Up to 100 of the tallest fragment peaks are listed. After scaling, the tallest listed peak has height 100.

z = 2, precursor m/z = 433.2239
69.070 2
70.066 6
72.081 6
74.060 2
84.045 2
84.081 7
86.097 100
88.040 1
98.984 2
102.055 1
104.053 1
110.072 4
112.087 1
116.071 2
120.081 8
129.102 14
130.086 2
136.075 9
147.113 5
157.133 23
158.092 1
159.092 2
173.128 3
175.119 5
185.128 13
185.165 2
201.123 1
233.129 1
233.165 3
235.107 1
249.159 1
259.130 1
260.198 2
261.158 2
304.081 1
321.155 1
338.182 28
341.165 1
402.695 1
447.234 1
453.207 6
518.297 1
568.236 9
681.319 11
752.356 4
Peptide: LAIDDYR 0.99
Modified residues: none
Molecular formula: C38H60N10O13
Calculated mass: 864.4341 Da
Precursor mass error: -1.0 ppm
Explained intensity: 71%
Bond coverage: 6 of 6
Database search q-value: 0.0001
Measured neutral mass: 864.433 Da
Residues whose order the peaks leave open: none
Matched peaks:
mz,ion
86.10,imm(L/I)
88.04,imm(D)
112.09,imm(R-NH3)
136.08,imm(Y)
157.13,a2
158.09,y1-NH3
175.12,y1
185.13,b2
321.16,y2-NH3
338.18,y2
341.17,y5²⁺
453.21,y3
568.24,y4
681.32,y5
752.36,y6

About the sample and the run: The sample was obtained from Maribacter sp. MAR_2009_72. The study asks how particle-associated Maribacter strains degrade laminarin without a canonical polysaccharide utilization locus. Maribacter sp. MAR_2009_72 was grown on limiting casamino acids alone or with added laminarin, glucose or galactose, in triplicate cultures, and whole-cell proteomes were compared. Recorded for this sample: strain: MAR_2009_72 (DSM 29384); material: cells; medium: HaHa_100V with 0.3 g/L casamino acids; treatment: galactose; dose: 2 g/L; time: harvest at OD600 0.25. The peptides result from digestion with trypsin. Fragmentation by HCD; spectra measured on Q Exactive HF.